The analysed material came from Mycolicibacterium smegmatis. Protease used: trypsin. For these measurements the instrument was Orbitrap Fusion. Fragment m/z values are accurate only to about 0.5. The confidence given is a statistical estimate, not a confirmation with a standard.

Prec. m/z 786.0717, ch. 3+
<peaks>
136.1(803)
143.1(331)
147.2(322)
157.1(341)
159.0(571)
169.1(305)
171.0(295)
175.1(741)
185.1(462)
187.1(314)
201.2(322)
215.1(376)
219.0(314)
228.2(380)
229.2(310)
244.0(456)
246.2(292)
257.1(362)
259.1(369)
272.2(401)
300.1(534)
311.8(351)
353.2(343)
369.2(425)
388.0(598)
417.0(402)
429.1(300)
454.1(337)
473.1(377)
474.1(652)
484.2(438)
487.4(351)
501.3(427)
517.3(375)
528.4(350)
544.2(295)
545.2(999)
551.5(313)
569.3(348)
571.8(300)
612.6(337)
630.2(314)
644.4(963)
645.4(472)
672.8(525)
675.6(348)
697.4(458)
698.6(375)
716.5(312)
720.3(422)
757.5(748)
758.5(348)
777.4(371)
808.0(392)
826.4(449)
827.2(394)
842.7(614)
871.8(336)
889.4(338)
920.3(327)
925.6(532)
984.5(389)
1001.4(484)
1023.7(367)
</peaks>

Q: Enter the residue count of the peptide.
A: Residue count: 20.

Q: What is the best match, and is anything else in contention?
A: QQIFGYTYEELNLLVAPMAR, 0.99

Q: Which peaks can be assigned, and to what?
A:
- imm(Y), 136.1
- y1, 175.1
- y2, 246.2
- b2, 257.1
- y4, 474.1
- b4, 517.3
- y5, 545.2
- b10^2+, 630.2
- y6, 644.4
- y6 isotope, 645.4
- y7, 757.5
- y7 isotope, 758.5
- y9, 984.5
- b8, 1001.4